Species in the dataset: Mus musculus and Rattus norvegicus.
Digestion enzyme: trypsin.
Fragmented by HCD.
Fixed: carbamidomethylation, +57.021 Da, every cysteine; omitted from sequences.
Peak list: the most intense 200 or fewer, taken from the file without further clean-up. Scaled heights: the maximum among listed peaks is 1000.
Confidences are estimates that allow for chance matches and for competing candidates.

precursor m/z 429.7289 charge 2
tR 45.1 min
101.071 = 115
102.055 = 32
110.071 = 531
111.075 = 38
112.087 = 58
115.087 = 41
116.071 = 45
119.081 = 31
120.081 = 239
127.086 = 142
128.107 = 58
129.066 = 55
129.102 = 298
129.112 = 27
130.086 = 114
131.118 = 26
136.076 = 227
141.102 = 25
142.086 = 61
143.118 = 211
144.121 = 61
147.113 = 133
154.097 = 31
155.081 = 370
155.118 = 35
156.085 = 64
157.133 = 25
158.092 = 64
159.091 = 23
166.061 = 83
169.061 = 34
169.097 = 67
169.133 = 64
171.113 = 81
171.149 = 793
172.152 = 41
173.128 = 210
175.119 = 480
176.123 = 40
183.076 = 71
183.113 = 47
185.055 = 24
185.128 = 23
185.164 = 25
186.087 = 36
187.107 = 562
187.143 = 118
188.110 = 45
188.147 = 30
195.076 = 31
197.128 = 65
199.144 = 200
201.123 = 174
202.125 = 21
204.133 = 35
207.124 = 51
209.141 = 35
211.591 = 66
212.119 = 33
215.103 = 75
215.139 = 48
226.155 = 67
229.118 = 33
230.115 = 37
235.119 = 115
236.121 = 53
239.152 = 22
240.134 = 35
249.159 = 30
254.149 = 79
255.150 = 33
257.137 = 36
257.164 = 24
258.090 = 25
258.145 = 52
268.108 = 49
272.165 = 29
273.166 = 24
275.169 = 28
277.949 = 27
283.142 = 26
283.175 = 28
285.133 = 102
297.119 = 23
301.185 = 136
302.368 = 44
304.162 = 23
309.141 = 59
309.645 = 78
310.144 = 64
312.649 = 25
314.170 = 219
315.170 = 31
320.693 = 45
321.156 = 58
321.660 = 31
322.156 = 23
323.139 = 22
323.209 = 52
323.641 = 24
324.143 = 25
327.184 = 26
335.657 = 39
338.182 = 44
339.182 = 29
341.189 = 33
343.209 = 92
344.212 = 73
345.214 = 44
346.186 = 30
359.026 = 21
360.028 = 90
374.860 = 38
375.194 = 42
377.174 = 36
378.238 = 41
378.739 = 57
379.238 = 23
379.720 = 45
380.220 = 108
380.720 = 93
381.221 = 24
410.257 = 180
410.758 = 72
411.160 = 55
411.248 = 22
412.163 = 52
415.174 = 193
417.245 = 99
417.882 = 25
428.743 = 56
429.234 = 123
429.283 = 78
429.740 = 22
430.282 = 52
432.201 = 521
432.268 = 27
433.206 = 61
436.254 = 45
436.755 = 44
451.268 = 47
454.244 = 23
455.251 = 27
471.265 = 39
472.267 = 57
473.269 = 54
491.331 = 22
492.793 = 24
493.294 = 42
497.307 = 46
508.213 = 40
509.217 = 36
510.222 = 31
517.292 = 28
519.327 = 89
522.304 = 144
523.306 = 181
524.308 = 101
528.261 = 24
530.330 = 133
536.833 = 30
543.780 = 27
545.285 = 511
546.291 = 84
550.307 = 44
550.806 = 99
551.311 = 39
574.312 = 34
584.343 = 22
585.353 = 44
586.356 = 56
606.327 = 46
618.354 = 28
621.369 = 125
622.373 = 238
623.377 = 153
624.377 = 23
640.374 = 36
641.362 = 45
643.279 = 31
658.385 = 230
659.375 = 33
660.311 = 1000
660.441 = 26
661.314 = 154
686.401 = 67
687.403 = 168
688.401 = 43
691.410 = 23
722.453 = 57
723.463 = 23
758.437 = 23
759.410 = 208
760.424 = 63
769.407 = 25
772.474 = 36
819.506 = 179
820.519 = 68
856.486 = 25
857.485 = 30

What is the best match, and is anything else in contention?
- VVDIPCR 95%

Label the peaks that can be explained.
- 112.09: imm(R-NH3)
- 129.11: imm(R)
- 158.09: y1-NH3
- 171.15: a2
- 172.15: a2 M+1
- 175.12: y1
- 176.12: y1 M+1
- 199.14: b2
- 314.17: b3
- 315.17: b3 M+1
- 415.17: y3-NH3
- 432.20: y3
- 433.21: y3 M+1
- 528.26: y4-NH3
- 545.29: y4
- 546.29: y4 M+1
- 660.31: y5
- 661.31: y5 M+1

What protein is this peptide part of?
Protein sidekick-2 (Sdk2, Q6V4S5, Mus musculus), residues 329 to 335 (shared; other genes: 1).

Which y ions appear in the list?
y1, y3, y4 and y5.

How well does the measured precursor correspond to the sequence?
The calculated m/z comes out at 429.7287, for an error of +0.4 ppm.